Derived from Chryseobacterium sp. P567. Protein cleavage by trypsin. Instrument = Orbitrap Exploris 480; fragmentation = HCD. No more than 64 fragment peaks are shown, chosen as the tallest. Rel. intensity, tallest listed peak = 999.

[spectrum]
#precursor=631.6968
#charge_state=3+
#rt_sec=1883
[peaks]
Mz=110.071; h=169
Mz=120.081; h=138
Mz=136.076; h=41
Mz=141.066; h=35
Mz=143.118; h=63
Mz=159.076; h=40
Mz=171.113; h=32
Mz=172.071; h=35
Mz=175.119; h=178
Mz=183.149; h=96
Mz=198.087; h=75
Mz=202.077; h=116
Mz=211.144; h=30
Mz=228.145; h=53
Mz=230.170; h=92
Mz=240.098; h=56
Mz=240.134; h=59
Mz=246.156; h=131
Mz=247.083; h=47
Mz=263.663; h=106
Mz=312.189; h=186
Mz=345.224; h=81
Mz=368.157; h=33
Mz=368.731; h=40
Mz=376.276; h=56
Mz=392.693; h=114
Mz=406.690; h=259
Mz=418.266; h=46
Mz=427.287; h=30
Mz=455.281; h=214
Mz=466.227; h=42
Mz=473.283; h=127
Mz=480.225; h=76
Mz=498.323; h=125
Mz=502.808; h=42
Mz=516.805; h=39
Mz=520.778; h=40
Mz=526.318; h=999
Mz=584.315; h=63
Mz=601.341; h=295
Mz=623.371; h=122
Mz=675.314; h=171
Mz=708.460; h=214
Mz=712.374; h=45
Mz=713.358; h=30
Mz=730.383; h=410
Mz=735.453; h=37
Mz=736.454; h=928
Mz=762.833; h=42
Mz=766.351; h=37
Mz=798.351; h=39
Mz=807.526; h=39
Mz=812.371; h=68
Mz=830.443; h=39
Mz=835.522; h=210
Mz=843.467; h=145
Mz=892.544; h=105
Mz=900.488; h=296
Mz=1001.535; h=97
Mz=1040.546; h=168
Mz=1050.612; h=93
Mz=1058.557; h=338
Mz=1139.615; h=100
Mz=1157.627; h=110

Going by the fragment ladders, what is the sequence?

The precursor's neutral mass is 1892.069 Da, given m/z 631.6968 and charge 3+.

The y ladder begins at 19.018 (water plus a proton) and is read from the C-terminus:
y1 175.119: +156.101 = R
y2 246.156: +71.037 = A
y3 345.224: +99.068 = V
y4 473.283: +128.059 = Q
y5 601.341: +128.058 = Q
y6 730.383: +129.042 = E
y7 843.467: +113.084 = L/I
y8 900.488: +57.021 = G
y9 1001.535: +101.047 = T
y10 1058.557: +57.022 = G
y11 1157.627: +99.070 = V
MH+ exceeds the last y ion by 735.45, corresponding to a stretch that the mass alone does not identify

From the N-terminus, the b series, with one proton (1.007) as its origin:
b2 455.281: +454.274 = perhaps P + Q, after taking off the terminal +229.16 (order unknown)
b3 526.318: +71.037 = A
b4 623.371: +97.053 = P
b5 736.454: +113.083 = L/I
b6 835.522: +99.068 = V
b7 892.544: +57.022 = G
b9 1050.612: +158.068 = perhaps A + S, or G + T (order unknown)

Partial sequence: <gap 454.274>APLVGTGLEQQVAR. Read L as L or I.

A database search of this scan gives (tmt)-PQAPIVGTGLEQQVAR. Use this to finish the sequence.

Gap 454.274 -> (tmt)-PQ (454.274)
Total: 1892.068 Da calculated, 1892.069 Da from the precursor.

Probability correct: 99%
Fragment annotation:
ion	m/z
internal-GT-H2O	141.07
internal-GL-CO	143.12
internal-GT	159.08
internal-GL	171.11
y1+	175.12
internal-PI-CO	183.15
internal-PI	211.14
y2-H2O+	228.15
intact tag	230.17
y2+	246.16
y3+	345.22
a2+	427.29
b2+	455.28
y4+	473.28
a3+	498.32
y10-H2O++	520.78
b3+	526.32
y5-NH3+	584.32
y5+	601.34
b4+	623.37
a5+	708.46
y6-H2O+	712.37
y6-NH3+	713.36
y6+	730.38
b5+	736.45
a6+	807.53
b6+	835.52
y7+	843.47
b7+	892.54
y8+	900.49
y9+	1001.54
y10-H2O+	1040.55
b9+	1050.61
y10+	1058.56
y11-H2O+	1139.62
y11+	1157.63